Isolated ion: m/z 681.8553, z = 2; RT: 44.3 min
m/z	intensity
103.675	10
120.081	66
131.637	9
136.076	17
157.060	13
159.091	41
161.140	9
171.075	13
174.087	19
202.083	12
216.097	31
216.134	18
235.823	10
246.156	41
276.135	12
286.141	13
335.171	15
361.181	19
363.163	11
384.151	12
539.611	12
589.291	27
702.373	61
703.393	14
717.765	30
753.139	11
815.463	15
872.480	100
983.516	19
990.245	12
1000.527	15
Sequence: SGAFQGILIDDAR
Estimated confidence: 0.99
Modifications: none
Precursor error: +1.6 ppm
Explained intensity: 61%
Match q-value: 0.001
Measured neutral mass: 1361.696 Da
Order taken from the database: S1-A3, I9-D10, A12-R13
Fragment ions: [(246.156, "y2+"), (361.181, "y3+"), (589.291, "y5+"), (702.373, "y6+"), (815.463, "y7+"), (872.480, "y8+"), (1000.527, "y9+"), (216.097, "b3+"), (363.163, "b4+"), (983.516, "y9-NH3+"), (335.171, "a4+"), (276.135, "internal-FQ"), (120.081, "Imm-F")]

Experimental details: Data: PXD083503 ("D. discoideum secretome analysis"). Organism: Dictyostelium discoideum. The study asks which proteins starved Dictyostelium discoideum amoebae secrete, to list candidate bacteriolytic effectors acting against Pseudomonas aeruginosa. Secreted proteins from a cell-free supernatant of starved cells were identified by LC-MS/MS in a single run. The sample: material: culture supernatant (secretome); treatment: starvation; time: 6 h; medium: phosphate buffer-sorbitol with 100 µM CaCl2. Protein cleavage by trypsin. The instrument in this experiment was Q Exactive.